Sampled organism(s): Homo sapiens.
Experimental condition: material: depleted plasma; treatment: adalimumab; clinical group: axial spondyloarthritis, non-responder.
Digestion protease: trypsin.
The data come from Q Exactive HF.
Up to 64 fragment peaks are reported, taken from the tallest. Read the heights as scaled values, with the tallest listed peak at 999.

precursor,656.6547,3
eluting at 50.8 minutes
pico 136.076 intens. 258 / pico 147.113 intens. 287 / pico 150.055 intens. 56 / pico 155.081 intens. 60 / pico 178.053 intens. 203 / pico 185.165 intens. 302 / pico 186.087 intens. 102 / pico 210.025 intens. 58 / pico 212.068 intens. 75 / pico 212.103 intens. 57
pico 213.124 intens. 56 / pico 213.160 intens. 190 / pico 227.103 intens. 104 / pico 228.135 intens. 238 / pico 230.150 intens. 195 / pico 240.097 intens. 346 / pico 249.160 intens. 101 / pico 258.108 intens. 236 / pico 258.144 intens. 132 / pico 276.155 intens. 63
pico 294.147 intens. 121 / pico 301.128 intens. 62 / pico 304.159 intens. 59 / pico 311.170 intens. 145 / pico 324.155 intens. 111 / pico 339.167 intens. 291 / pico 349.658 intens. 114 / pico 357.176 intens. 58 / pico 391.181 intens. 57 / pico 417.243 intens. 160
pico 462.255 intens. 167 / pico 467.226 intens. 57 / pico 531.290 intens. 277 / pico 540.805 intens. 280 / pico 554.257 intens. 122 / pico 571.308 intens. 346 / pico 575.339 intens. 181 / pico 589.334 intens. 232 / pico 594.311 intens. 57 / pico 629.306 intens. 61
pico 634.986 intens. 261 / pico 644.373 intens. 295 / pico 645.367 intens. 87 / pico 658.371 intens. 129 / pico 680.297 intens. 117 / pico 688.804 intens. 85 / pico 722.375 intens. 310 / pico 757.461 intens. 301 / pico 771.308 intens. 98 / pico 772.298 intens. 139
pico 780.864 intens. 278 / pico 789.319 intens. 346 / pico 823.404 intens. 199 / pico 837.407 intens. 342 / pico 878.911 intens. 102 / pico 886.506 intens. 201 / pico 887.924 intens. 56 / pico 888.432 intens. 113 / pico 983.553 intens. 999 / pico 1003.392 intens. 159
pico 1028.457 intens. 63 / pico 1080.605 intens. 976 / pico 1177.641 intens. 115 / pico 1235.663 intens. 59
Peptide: EQVQ(deam)SC(cam)GPPPELLNGNVK isolated at M+1 (probable)
Modifications: deamidation on Q4 and carbamidomethylation on C6 | Calculated mass: 1965.9466 Da | Bonds covered: 11 of 17 | Protein: Complement factor H (CFH, P08603) | Residues: 625-642 | Precursor neutral mass: 1966.942 Da (M+1 peak) | Residues the ladder does not order: E1-Q2, Q4-G7, G15-V17
Fragment assignments:
pico 136.076 intens. 258 "unknown" / pico 147.113 intens. 287 "y1" / pico 150.055 intens. 56 "unknown" / pico 155.081 intens. 60 "internal-GP" / pico 178.053 intens. 203 "unknown" / pico 185.165 intens. 302 "unknown" / pico 186.087 intens. 102 "unknown" / pico 210.025 intens. 58 "unknown" / pico 212.068 intens. 75 "unknown" / pico 212.103 intens. 57 "unknown"
pico 213.124 intens. 56 "unknown" / pico 213.160 intens. 190 "unknown" / pico 227.103 intens. 104 "internal-PE" / pico 228.135 intens. 238 "internal-QV" / pico 230.150 intens. 195 "unknown" / pico 240.097 intens. 346 "b2-H2O" / pico 249.160 intens. 101 "unknown" / pico 258.108 intens. 236 "b2" / pico 258.144 intens. 132 "unknown" / pico 276.155 intens. 63 "unknown"
pico 294.147 intens. 121 "unknown" / pico 301.128 intens. 62 "unknown" / pico 304.159 intens. 59 "unknown" / pico 311.170 intens. 145 "unknown" / pico 324.155 intens. 111 "internal-PPE" / pico 339.167 intens. 291 "b3-H2O" / pico 349.658 intens. 114 "unknown" / pico 357.176 intens. 58 "b3" / pico 391.181 intens. 57 "unknown" / pico 417.243 intens. 160 "y4"
pico 462.255 intens. 167 "unknown" / pico 467.226 intens. 57 "unknown" / pico 531.290 intens. 277 "y5" / pico 540.805 intens. 280 "y10++" / pico 554.257 intens. 122 "unknown" / pico 571.308 intens. 346 "unknown" / pico 575.339 intens. 181 "unknown" / pico 589.334 intens. 232 "y11++" / pico 594.311 intens. 57 "unknown" / pico 629.306 intens. 61 "unknown"
pico 634.986 intens. 261 "unknown" / pico 644.373 intens. 295 "y6" / pico 645.367 intens. 87 "unknown" / pico 658.371 intens. 129 "unknown" / pico 680.297 intens. 117 "unknown" / pico 688.804 intens. 85 "unknown" / pico 722.375 intens. 310 "unknown" / pico 757.461 intens. 301 "y7" / pico 771.308 intens. 98 "unknown" / pico 772.298 intens. 139 "b7-H2O"
pico 780.864 intens. 278 "unknown" / pico 789.319 intens. 346 "unknown" / pico 823.404 intens. 199 "unknown" / pico 837.407 intens. 342 "unknown" / pico 878.911 intens. 102 "unknown" / pico 886.506 intens. 201 "y8" / pico 887.924 intens. 56 "unknown" / pico 888.432 intens. 113 "unknown" / pico 983.553 intens. 999 "y9" / pico 1003.392 intens. 159 "unknown"
pico 1028.457 intens. 63 "unknown" / pico 1080.605 intens. 976 "y10" / pico 1177.641 intens. 115 "y11" / pico 1235.663 intens. 59 "unknown"